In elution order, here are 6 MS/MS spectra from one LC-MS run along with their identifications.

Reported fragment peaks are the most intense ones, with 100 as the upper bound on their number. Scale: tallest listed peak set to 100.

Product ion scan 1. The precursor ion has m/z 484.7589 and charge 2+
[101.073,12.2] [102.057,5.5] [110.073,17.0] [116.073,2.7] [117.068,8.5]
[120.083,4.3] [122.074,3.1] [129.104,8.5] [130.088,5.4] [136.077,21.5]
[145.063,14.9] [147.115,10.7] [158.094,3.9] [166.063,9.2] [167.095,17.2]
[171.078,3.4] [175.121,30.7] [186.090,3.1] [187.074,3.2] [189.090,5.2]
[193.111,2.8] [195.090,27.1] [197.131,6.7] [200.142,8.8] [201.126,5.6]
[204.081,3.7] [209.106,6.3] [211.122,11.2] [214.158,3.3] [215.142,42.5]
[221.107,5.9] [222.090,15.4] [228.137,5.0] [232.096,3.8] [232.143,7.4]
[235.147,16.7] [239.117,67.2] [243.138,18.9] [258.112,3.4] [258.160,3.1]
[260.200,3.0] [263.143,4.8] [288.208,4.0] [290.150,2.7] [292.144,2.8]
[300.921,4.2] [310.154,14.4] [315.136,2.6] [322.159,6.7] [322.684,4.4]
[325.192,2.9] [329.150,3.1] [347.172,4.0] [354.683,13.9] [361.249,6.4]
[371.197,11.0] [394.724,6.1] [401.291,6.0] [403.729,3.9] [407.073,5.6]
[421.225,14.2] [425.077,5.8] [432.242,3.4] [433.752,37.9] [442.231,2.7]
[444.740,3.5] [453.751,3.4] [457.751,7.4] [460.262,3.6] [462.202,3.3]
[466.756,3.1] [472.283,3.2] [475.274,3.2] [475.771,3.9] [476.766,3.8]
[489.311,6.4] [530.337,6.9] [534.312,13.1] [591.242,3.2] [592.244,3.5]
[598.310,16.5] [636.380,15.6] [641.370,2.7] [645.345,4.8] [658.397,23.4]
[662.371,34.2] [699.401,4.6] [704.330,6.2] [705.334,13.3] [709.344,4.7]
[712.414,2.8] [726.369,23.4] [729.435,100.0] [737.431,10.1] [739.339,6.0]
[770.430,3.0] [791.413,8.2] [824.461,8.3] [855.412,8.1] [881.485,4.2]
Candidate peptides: {"SGSTFQTIK": "fairly confident, 90%"}
Precursor error: +6.0 ppm
Observed mass: 967.503 Da
Assignments: 147.12 = y1, 260.20 = y2, 361.25 = y3, 489.31 = y4, 636.38 = y5, 737.43 = y6, 824.46 = y7, 881.49 = y8, 145.06 = b2, 232.10 = b3, 129.10 = y1-H2O, 130.09 = y1-NH3, 472.28 = y4-NH3, 403.73 = y7-H2O++, 432.24 = y8-H2O++, 315.14 = b4-H2O, 462.20 = b5-H2O, 117.07 = a2, 101.07 = imm(Q), 120.08 = imm(F)

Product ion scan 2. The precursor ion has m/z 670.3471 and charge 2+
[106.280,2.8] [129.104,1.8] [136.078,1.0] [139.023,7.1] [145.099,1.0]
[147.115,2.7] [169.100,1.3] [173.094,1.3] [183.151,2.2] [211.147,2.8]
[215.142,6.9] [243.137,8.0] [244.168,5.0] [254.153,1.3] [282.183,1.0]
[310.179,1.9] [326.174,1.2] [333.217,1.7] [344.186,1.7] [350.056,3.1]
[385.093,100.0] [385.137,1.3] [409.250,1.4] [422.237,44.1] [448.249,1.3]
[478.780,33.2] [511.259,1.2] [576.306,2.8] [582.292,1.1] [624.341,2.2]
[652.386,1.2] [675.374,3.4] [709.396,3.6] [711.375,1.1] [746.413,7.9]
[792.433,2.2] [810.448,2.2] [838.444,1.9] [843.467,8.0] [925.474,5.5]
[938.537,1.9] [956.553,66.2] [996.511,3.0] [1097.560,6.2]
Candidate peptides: {"IETASEGSGVVYK": "fairly confident, 90%"}
Precursor error: +9.6 ppm
Source protein: Trypsin-like peptidase domain-containing protein (KII88_08840, A0AB35G202)
Taxon: Leuconostoc gelidum
Observed mass: 1338.680 Da
Assignments: 147.12 = y1, 310.18 = y2, 409.25 = y3, 709.40 = y7, 838.44 = y8, 925.47 = y9, 996.51 = y10, 1097.56 = y11, 243.14 = b2, 344.19 = b3, 129.10 = y1-H2O, 326.17 = b3-H2O, 215.14 = a2, 136.08 = imm(Y)

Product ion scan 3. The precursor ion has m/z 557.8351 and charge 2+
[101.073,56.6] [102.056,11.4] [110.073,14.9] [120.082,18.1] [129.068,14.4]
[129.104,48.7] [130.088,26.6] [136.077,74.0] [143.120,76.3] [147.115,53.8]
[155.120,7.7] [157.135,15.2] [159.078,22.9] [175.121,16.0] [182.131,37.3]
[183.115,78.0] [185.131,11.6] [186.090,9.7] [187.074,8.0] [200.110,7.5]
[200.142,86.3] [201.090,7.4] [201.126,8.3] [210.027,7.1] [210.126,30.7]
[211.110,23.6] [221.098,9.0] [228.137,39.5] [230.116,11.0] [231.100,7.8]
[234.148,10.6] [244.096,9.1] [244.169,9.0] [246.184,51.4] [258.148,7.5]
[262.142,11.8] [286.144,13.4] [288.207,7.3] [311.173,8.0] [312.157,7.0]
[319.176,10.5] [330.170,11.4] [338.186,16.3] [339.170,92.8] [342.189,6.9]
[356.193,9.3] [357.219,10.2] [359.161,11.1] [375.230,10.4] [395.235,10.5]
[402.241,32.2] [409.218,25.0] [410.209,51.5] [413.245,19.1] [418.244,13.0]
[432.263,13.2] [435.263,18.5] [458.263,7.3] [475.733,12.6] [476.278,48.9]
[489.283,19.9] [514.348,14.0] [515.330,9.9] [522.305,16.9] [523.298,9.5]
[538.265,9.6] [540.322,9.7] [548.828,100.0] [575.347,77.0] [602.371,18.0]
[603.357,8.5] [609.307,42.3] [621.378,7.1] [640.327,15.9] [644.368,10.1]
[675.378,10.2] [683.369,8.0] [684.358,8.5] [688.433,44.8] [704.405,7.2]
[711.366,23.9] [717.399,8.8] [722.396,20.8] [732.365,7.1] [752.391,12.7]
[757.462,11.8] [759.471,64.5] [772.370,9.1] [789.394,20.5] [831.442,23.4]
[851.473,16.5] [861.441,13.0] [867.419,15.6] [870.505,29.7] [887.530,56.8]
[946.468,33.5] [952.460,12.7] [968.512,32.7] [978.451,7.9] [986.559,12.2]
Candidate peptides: {"QVQAIVTEVK": "confident, 99%"}
Precursor error: +14.6 ppm
Observed mass: 1113.656 Da
Assignments: 147.12 = y1, 246.18 = y2, 375.23 = y3, 476.28 = y4, 575.35 = y5, 688.43 = y6, 759.47 = y7, 887.53 = y8, 228.14 = b2, 540.32 = b5, 129.10 = y1-H2O, 130.09 = y1-NH3, 357.22 = y3-H2O, 458.26 = y4-H2O, 870.51 = y8-NH3, 435.26 = y8-H2O++, 210.13 = b2-H2O, 211.11 = b2-NH3, 338.19 = b3-H2O, 339.17 = b3-NH3, 410.21 = b4-NH3, 522.31 = b5-H2O, 523.30 = b5-NH3, 621.38 = b6-H2O, 851.47 = b8-H2O, 101.07 = a1, 200.14 = a2, 548.83 = p-H2O++, 157.14 = int. AI-CO, 183.12 = int. VT-H2O, 185.13 = int. AI, 201.13 = int. VT, 231.10 = int. TE, 312.16 = int. VTE-H2O, 330.17 = int. VTE, 102.06 = imm(E)
Probably co-isolated: HIDTAAIYGNEASVGR/3 at m/z 558.62, with 175.12 = y1, 418.24 = y4, 489.28 = y5, 538.27 = b5, 609.31 = b6, 722.40 = b7, 789.39 = y8, 952.46 = y9

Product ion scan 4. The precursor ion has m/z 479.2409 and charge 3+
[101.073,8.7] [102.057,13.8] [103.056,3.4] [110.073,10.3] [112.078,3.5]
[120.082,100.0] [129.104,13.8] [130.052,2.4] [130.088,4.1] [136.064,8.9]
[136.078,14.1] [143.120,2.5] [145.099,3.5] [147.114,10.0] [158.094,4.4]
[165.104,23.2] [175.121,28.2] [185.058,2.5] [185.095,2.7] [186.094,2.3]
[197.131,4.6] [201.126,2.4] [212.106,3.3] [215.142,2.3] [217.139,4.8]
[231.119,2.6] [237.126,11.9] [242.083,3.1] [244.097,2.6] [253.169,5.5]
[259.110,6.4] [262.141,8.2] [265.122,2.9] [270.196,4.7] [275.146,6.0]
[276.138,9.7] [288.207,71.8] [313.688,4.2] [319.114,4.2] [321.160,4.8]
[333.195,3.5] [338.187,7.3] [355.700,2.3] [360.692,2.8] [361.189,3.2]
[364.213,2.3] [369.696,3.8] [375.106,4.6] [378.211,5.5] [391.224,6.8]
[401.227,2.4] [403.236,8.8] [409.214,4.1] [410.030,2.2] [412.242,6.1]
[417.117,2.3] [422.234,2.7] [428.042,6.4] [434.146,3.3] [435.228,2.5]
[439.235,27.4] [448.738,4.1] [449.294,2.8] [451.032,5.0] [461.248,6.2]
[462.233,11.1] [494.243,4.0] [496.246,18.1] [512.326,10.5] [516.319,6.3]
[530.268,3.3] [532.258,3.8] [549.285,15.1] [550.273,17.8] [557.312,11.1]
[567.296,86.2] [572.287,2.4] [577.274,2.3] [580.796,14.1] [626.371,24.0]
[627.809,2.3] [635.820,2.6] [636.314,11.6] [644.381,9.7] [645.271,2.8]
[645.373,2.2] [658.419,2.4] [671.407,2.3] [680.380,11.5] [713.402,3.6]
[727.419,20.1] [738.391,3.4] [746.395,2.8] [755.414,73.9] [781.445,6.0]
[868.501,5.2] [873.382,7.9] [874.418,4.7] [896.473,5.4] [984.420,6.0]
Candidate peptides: {"FQTYDHQLDIR": "fairly confident, 90%"}
Precursor error: +8.1 ppm
Observed mass: 1434.701 Da
Assignments: 175.12 = y1, 288.21 = y2, 403.24 = y3, 516.32 = y4, 644.38 = y5, 781.45 = y6, 391.22 = y6++, 896.47 = y7, 448.74 = y7++, 530.27 = y8++, 580.80 = y9++, 276.14 = b2, 158.09 = y1-NH3, 270.20 = y2-H2O, 626.37 = y5-H2O, 313.69 = y5-H2O++, 572.29 = y9-NH3++, 635.82 = y10-H2O++, 636.31 = y10-NH3++, 259.11 = b2-NH3, 494.24 = int. DHQL, 101.07 = imm(Q), 110.07 = imm(H), 120.08 = imm(F), 136.08 = imm(Y)

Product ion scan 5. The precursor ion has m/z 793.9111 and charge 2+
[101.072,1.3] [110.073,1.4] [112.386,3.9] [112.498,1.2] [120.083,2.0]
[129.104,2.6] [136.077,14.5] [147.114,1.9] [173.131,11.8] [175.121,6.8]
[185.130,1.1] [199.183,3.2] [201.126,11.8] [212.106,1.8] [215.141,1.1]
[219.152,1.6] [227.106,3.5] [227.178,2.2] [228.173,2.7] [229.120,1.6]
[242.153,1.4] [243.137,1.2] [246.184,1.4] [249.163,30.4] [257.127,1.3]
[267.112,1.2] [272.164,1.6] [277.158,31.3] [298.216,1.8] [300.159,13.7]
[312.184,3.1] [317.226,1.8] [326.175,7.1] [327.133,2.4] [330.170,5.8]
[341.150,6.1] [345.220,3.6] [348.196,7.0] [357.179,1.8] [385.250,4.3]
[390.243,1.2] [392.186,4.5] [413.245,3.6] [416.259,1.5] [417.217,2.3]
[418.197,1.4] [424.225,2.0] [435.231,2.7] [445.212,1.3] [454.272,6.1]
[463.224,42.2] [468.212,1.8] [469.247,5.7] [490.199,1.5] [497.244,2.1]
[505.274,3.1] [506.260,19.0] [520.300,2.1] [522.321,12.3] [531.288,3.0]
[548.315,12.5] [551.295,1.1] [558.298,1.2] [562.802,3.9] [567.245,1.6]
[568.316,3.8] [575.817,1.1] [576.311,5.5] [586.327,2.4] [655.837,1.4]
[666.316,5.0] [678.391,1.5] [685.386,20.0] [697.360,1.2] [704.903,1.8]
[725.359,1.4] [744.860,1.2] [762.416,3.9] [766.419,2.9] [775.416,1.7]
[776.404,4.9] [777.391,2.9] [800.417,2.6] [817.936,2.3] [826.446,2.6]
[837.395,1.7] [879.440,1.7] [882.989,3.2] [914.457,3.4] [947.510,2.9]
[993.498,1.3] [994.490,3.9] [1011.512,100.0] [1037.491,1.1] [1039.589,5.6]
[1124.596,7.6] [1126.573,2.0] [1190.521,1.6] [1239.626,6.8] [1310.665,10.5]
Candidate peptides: {"YLADIPNDYPIHR": "confident, 99%"}
Precursor error: +11.8 ppm
Source protein: Aldo/keto reductase (KII88_07465, A0AB35G0I0)
Taxon: Leuconostoc gelidum
Observed mass: 1585.808 Da
Assignments: 175.12 = y1, 312.18 = y2, 522.32 = y4, 685.39 = y5, 800.42 = y6, 914.46 = y7, 1011.51 = y8, 506.26 = y8++, 1124.60 = y9, 562.80 = y9++, 1239.63 = y10, 1310.67 = y11, 655.84 = y11++, 277.16 = b2, 348.20 = b3, 463.22 = b4, 576.31 = b5, 993.50 = y8-H2O, 994.49 = y8-NH3, 445.21 = b4-H2O, 558.30 = b5-H2O, 249.16 = a2, 435.23 = a4, 548.32 = a5, 185.13 = int. LA, 201.13 = int. DI-CO, 212.11 = int. PN, 229.12 = int. DI, 300.16 = int. LAD, 326.18 = int. DIP, 327.13 = int. PND, 413.25 = int. LADI, 490.20 = int. PNDY, 110.07 = imm(H), 136.08 = imm(Y)

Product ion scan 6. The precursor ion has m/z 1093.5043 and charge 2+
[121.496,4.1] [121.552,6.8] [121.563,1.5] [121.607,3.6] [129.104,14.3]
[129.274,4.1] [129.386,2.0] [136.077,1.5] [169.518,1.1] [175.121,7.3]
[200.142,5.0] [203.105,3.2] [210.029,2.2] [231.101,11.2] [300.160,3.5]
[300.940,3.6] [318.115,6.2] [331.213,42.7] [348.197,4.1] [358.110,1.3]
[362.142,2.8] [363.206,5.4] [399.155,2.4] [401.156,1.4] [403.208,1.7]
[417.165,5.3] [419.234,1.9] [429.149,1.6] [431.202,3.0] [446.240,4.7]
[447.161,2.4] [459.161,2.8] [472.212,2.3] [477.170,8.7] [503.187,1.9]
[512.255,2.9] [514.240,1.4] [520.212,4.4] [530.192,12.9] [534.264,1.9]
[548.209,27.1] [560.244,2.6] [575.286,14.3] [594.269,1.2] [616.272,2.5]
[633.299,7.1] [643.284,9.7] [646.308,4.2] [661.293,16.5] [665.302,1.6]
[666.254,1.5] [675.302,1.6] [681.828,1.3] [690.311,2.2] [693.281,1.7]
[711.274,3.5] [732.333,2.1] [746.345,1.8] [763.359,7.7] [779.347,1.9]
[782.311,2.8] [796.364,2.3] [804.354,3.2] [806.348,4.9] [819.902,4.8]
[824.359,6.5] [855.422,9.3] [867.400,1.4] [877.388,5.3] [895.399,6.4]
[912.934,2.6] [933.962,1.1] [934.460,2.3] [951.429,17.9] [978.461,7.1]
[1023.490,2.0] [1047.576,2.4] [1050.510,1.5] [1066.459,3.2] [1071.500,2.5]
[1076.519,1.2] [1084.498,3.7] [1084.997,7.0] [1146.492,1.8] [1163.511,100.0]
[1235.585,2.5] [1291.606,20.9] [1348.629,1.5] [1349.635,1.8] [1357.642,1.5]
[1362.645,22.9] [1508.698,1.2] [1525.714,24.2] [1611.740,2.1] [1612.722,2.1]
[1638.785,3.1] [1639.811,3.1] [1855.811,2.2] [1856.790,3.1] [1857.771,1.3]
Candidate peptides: {"TEMDAIYAKPDFNDEDGVR": "confident, 99%"}
Precursor error: +14.0 ppm
Observed mass: 2184.994 Da
Assignments: 175.12 = y1, 331.21 = y3, 446.24 = y4, 575.29 = y5, 690.31 = y6, 804.35 = y7, 951.43 = y8, 1066.46 = y9, 1163.51 = y10, 1291.61 = y11, 646.31 = y11++, 1362.65 = y12, 681.83 = y12++, 1525.71 = y13, 763.36 = y13++, 1638.79 = y14, 819.90 = y14++, 855.42 = y15++, 912.93 = y16++, 978.46 = y17++, 231.10 = b2, 362.14 = b3, 477.17 = b4, 548.21 = b5, 661.29 = b6, 824.36 = b7, 895.40 = b8, 1023.49 = b9, 512.26 = b9++, 1235.59 = b11, 1146.49 = y10-NH3, 459.16 = b4-H2O, 643.28 = b6-H2O, 877.39 = b8-H2O, 203.11 = a2, 520.21 = a5, 633.30 = a6, 796.36 = a7, 867.40 = a8, 1084.50 = p-H2O++, 1085.00 = p-NH3++, 200.14 = int. AK, 300.16 = int. DAI, 318.12 = int. MDA, 348.20 = int. AIY, 363.21 = int. YAK, 419.23 = int. AIYA, 431.20 = int. MDAI, 447.16 = int. EMDA, 136.08 = imm(Y)

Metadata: Sample details: material: bacterial cells; medium: meat simulation medium; time: exponential growth phase. Enzyme: trypsin. Note that the data were acquired on Q Exactive HF-X with HCD fragmentation.